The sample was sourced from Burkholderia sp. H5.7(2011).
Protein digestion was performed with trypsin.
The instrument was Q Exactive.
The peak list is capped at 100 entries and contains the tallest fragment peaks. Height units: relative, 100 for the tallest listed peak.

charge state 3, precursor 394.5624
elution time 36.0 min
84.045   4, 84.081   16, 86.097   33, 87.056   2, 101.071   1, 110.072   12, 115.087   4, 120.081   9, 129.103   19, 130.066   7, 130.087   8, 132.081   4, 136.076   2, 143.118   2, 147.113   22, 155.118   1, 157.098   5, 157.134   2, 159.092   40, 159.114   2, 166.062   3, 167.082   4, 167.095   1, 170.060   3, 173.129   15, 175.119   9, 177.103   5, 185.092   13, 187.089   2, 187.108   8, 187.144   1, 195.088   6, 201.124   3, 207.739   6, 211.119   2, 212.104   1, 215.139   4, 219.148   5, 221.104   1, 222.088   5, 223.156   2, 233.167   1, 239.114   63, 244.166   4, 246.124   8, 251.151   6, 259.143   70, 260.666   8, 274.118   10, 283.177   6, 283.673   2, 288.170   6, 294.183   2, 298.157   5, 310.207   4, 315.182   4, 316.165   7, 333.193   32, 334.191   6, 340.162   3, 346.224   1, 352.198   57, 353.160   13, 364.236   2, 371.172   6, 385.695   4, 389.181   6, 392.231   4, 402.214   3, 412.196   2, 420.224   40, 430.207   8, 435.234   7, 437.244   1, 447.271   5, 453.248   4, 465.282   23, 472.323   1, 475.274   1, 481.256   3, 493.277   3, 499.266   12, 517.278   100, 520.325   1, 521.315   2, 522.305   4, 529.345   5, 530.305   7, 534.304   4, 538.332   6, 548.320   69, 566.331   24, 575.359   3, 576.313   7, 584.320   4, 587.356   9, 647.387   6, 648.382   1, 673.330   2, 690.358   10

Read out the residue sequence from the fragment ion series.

The 3+ precursor at m/z 394.5624 corresponds to a neutral mass of 1180.665 Da.

The y series is read from the C-terminus and starts from water plus a proton (19.018):
y1 147.113: +128.095 = K
y2 333.193: +186.080 = W
y3 420.224: +87.031 = S
y4 517.278: +97.054 = P
MH+ - last y ion: 664.39 = unidentified residues

b series, N-terminal residue first, counted from a proton (1.007):
b2 239.114: +238.107 = a gap (could be H + T, in either order)
b3 352.198: +113.084 = L/I
b4 465.282: +113.084 = L/I
b5 566.331: +101.049 = T

Across the two ladders, b 566.331 to the complement of y 517.278: 99.07 = V

From these steps alone: [238.107 Da]LLTVPSWK. Leu and Ile weigh the same, so both are written L.

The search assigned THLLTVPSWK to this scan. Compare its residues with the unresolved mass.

238.107 Da is TH, whose residues add up to 238.107.
Calculated mass 1180.660 Da; observed 1180.665 Da.

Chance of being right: 99%
Identified fragments: y1 = 147.113 | y2 = 333.193 | y3 = 420.224 | y4 = 517.278 | y4²⁺ = 259.143 | b2 = 239.114 | b3 = 352.198 | b4 = 465.282 | b5 = 566.331 | y1-H2O = 129.103 | y1-NH3 = 130.087 | y2-H2O = 315.182 | y2-NH3 = 316.165 | y3-H2O = 402.214 | y4-H2O = 499.266 | b2-H2O = 221.104 | b3-H2O = 334.191 | b4-H2O = 447.271 | b5-H2O = 548.320 | b6-H2O = 647.387 | a2 = 211.119 | a5 = 538.332 | int. PS-CO = 157.098 | int. PS-H2O = 167.082 | int. TV-CO = 173.129 | int. PS = 185.092 | int. LT-CO = 187.144 | int. TV = 201.124 | int. LT = 215.139 | int. HL-CO = 223.156 | int. SW-CO = 246.124 | int. HL = 251.151 | int. SW = 274.118 | int. PSW-H2O = 353.160 | int. HLL = 364.236 | int. PSW = 371.172 | imm. K-NH3 = 84.081 | imm. L/I = 86.097 | imm. H = 110.072 | imm. W = 159.092